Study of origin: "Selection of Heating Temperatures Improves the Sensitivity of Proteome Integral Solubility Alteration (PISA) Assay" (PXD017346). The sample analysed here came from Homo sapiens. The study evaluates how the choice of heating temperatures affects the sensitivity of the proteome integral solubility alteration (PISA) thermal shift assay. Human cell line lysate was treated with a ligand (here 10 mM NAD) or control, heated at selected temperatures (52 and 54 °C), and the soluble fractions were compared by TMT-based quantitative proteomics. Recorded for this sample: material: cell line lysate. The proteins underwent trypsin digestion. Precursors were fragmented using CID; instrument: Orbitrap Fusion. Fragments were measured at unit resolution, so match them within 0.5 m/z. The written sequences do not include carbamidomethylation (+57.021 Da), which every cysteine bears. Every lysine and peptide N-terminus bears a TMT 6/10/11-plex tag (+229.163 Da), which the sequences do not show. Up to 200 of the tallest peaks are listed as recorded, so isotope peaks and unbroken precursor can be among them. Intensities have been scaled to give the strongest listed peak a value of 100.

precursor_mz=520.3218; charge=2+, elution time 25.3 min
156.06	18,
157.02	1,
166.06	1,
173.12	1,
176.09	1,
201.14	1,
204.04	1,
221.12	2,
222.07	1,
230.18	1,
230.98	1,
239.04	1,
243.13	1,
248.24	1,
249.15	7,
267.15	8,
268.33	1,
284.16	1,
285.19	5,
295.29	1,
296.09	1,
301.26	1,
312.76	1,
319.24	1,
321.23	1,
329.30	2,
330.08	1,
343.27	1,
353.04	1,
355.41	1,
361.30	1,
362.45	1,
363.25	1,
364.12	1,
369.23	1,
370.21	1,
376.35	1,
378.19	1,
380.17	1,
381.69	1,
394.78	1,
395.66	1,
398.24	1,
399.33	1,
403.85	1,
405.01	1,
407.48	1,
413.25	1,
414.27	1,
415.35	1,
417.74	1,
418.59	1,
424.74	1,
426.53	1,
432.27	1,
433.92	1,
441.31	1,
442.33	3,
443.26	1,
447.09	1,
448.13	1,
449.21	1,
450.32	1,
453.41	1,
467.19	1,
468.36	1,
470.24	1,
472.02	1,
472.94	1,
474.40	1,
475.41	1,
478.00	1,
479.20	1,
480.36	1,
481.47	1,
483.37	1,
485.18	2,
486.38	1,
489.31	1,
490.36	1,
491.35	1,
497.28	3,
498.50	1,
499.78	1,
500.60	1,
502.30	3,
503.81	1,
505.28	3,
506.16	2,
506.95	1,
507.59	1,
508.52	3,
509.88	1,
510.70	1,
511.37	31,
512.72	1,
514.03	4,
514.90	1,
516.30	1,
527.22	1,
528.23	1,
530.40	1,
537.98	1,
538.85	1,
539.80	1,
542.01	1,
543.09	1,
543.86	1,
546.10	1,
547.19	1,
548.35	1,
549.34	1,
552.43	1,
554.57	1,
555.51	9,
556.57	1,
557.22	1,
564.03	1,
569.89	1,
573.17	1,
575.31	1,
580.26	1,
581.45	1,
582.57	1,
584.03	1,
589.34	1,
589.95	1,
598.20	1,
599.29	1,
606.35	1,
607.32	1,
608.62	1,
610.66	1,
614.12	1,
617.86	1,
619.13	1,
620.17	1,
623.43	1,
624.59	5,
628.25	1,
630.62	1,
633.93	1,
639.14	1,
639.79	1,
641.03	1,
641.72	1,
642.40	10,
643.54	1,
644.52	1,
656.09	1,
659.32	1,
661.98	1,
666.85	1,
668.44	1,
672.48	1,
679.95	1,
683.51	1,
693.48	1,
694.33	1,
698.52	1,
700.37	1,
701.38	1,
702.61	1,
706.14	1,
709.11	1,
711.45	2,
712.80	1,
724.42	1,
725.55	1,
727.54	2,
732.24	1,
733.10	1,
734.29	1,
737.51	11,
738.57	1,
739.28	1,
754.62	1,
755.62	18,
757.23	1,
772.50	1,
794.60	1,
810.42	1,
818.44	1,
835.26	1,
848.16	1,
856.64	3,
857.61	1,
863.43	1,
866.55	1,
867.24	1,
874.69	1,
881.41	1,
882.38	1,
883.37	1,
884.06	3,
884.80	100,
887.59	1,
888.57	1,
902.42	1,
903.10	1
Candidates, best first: {"VLLSLEH": "firm"}
PTMs: only the fixed ones; Monoisotopic mass: 1038.6276 Da; Precursor mass error: +1.4 ppm; Bonds covered: 6 of 6; Species: Homo sapiens; Observed mass: 1038.629 Da
What each peak is:
mz,ion
156.06,y(1)
267.15,y(2)-H2O
285.19,y(2)
329.30,b(1)
442.33,b(2)
443.26,b(2) 13C
485.18,y(4)
511.37,parent-H2O^2+
555.51,b(3)
556.57,b(3) 13C
624.59,b(4)-H2O
642.40,b(4)
643.54,b(4) 13C
711.45,y(6)
737.51,b(5)-H2O
738.57,b(5)-H2O 13C
755.62,b(5)
856.64,a(6)
884.80,b(6)